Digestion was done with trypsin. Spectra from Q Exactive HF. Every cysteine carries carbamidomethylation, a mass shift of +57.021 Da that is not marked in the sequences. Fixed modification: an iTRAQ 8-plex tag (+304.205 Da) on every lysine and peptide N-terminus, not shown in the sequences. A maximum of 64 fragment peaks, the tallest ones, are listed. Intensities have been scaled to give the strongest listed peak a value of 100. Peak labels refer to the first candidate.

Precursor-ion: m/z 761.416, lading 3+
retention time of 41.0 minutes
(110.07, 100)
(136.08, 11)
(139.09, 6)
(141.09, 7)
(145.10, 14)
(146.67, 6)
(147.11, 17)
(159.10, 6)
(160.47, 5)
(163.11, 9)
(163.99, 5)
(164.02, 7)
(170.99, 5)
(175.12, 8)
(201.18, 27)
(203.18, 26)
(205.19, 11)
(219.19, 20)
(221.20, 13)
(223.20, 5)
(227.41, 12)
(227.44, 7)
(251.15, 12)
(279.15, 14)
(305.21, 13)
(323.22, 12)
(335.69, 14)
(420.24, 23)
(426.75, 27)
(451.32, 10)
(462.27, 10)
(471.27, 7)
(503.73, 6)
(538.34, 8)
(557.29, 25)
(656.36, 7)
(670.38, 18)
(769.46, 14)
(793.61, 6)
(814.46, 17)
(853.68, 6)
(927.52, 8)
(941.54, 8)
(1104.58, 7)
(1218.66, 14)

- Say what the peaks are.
  y1 +K 451.32
y2 +S 538.34
y4 +FE 814.46
b1 +D 420.24
b2 +H 557.29
b2^2 279.15
b3 +L 670.38
b3^2 335.69
b4 +V 769.46
b6 +TA 941.54
b6^2 471.27
b7 +Y 1104.58
b8 +N 1218.66
b5-H2O^2 426.75
b6-H2O^2 462.27
imm H 110.07
imm Y 136.08
intact tag 305.21

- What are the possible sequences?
  DHLVTAYNHLFESK, 0.99